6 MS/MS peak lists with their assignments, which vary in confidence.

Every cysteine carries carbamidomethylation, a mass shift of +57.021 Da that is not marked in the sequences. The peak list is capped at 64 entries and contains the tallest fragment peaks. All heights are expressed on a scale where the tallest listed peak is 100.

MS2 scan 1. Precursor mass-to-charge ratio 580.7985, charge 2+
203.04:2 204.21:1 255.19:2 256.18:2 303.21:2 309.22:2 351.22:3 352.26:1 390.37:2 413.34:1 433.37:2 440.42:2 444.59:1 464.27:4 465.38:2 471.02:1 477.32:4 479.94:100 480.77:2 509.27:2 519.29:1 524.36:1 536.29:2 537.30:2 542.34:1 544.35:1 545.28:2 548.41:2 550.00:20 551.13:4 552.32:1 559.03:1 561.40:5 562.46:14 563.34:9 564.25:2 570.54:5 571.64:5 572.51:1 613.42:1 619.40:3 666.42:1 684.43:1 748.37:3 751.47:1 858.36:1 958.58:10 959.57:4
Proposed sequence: (ac)-M(ox)LSSFPHRK
Conf.: 0.90
Peaks accounted for: y3 = 440.42; b3 = 390.37; b4 = 477.32

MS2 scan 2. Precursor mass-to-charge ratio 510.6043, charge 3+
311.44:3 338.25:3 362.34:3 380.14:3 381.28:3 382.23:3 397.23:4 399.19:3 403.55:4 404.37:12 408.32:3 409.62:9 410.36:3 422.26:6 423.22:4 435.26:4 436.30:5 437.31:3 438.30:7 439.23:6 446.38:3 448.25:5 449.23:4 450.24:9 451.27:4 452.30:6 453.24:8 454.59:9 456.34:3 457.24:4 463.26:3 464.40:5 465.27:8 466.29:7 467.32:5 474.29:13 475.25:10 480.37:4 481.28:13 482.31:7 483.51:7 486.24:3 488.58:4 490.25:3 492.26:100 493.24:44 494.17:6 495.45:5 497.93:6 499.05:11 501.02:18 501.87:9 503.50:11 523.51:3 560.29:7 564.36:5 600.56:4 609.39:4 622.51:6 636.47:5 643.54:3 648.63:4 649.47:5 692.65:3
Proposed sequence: AKIPLVTNEECQK
Conf.: 0.90
Peaks accounted for: y3 = 435.26; y6++ = 404.37; y7++ = 454.59; b6 = 622.51

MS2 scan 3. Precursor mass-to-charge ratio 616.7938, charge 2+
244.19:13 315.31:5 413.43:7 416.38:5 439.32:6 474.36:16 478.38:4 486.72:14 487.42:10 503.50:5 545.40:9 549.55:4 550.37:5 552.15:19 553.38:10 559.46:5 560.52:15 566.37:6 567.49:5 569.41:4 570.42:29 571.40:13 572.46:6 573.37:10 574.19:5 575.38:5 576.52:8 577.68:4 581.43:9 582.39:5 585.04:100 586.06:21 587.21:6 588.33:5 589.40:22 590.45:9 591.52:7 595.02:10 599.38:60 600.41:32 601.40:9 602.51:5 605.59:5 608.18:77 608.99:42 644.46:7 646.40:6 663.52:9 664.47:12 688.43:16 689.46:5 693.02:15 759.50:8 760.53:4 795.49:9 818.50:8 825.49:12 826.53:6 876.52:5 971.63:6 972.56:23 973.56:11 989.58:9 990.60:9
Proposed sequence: LM(ox)FHVDNGAGR
Conf.: 0.99
Peaks accounted for: y5 = 474.36; y6 = 589.40; y7 = 688.43; y8 = 825.49; y8++ = 413.43; y9 = 972.56; y9++ = 486.72; y10++ = 560.52; b4 = 545.40; b5 = 644.46; b6 = 759.50; precursor-H2O++ = 608.18; y6 M+1 = 590.45; y7 M+1 = 689.46; b6 M+1 = 760.53; y8 M+1 = 826.53; y9 M+1 = 973.56

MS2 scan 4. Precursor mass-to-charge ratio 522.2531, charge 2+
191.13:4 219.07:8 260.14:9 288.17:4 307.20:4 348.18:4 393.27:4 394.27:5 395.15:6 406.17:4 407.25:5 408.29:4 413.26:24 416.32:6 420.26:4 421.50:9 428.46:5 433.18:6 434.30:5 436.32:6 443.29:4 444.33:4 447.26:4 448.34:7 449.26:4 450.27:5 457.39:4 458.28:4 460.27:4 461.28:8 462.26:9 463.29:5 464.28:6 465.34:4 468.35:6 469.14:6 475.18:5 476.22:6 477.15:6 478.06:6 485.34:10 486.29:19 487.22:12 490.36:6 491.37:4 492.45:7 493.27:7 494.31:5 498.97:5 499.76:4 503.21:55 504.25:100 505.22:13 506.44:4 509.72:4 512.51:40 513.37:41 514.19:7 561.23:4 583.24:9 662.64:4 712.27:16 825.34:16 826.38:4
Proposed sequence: FALEM(ox)FNR
Conf.: 0.99
Peaks accounted for: y3 = 436.32; y4 = 583.24; y5 = 712.27; y6 = 825.34; y6++ = 413.26; b2 = 219.07; b4 = 461.28; b4-H2O = 443.29; a2 = 191.13; precursor-H2O++ = 513.37; y6 M+1 = 826.38

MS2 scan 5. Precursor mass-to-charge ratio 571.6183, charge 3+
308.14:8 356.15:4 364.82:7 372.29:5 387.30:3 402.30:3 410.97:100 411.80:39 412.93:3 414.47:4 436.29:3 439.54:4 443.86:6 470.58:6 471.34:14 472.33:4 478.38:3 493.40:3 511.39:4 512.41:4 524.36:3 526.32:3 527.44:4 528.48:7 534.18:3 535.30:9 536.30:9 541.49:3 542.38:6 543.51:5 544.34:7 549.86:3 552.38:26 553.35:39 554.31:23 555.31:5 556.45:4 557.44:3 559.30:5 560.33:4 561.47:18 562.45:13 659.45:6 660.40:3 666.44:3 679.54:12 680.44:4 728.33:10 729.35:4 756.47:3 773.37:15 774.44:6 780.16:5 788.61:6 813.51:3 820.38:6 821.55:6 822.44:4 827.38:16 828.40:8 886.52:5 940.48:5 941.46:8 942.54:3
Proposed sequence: NEEPYGHLNPKWTK
Conf.: 0.90
Peaks accounted for: y5 = 659.45; y6 = 773.37; y7 = 886.52; b7 = 827.38; b8 = 940.48; y6 M+1 = 774.44; b7 M+1 = 828.40

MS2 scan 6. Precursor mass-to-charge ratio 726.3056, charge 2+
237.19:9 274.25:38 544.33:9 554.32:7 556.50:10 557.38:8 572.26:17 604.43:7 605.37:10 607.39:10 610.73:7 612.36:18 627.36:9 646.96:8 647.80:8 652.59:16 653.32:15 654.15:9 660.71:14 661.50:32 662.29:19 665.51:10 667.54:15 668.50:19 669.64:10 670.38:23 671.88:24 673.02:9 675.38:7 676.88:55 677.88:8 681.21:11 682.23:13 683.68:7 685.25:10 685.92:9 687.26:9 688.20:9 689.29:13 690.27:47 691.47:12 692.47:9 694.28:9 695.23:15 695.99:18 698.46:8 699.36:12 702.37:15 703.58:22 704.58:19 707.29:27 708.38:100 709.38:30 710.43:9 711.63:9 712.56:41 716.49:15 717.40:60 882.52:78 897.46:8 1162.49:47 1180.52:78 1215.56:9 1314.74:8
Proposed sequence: unidentified

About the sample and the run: The biological source of the sample is Homo sapiens. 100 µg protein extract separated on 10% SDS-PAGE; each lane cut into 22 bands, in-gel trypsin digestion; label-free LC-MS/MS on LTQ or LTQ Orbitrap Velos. Peptides were generated by digestion with trypsin. Fragmented using CID. Expect fragment mass errors of up to 0.5 m/z.